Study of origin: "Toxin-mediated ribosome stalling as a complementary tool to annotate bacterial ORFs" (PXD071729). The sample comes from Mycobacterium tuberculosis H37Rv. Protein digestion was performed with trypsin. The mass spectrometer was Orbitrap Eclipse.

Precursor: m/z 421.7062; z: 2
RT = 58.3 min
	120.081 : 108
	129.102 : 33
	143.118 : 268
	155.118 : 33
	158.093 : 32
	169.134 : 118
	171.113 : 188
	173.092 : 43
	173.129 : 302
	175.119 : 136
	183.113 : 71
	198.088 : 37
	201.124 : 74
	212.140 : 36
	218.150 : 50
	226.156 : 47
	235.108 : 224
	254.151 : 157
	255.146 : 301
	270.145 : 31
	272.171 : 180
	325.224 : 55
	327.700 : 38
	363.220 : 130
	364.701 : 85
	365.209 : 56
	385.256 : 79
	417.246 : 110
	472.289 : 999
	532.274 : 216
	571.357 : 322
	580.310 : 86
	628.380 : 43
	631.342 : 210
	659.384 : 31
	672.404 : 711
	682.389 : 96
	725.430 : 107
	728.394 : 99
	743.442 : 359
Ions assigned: 218.150 y2 +AK, 580.310 y6, 129.102 y1-18, 201.124 y2-17, 235.108 a2, 120.081 Imm-F
Peptide: DFGSAFAK, 0.90
Monoisotopic mass: 841.3970 Da; Matched intensity: 9%; Bonds covered: 2 of 7; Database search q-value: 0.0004; From protein: Carbamoyl phosphate synthase large chain (carB, P9WPK3); Location: 952-959; Protein's organism: Mycobacterium tuberculosis; Residues the ladder does not order: D1-F2, G3-F6, A7-K8
Likely interfering peptide: VATVSLPR [z=2] - 171.113 b2, 175.119 y1, 272.171 y2, 385.256 y3, 472.289 y4, 571.357 y5, 672.404 y6, 743.442 y7